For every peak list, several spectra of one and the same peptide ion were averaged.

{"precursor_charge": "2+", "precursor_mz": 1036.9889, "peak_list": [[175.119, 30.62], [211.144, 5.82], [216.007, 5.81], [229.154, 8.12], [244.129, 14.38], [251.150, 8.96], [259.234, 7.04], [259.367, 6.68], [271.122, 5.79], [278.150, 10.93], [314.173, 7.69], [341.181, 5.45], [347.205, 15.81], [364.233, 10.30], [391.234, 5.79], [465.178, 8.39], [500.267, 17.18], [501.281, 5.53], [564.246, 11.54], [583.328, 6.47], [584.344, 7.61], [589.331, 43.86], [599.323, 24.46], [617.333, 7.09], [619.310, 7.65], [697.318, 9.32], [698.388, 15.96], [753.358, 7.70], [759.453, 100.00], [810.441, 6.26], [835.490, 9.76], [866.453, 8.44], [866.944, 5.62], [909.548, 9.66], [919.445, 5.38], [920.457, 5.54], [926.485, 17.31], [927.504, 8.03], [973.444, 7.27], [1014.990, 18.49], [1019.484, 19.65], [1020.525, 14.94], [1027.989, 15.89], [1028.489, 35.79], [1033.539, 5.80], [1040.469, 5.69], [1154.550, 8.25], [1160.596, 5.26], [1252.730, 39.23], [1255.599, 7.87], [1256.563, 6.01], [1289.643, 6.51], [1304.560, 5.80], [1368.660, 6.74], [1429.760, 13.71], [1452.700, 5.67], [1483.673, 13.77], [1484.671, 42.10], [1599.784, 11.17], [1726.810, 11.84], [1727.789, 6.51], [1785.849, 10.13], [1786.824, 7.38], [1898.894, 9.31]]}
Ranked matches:
1. MRGEFYQQLTN(+0.98)DLETAR: 95%
PTMs: deamidation on N11
Chemical formula: C88H137N25O31S
Monoisotopic mass: 2071.9633 Da
Intensity explained: 34%
Backbone bonds with an ion: 9 of 16
Source protein: 2-amino-3-ketobutyrate coenzyme A ligase (kbl, P0AB77)
Protein's organism: Escherichia coli
Annotation: 589.331 y5, 1484.671 b12, 1028.489 prec-NH3 2+, 175.119 y1, 1027.989 prec-H2O 2+, 347.205 y3, 1726.810 b14, 1599.784 y13, 1785.849 y15, 1898.894 b16, 619.310 b10-NH3 2+, 1786.824 y15 isotope, 1289.643 y11, 1727.789 b14 isotope, 1033.539 y9, 271.122 b2-NH3, 1040.469 b8, 1452.700 y12, 920.457 y8

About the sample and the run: Material from Escherichia coli was analysed. Fragmentation was done with HCD.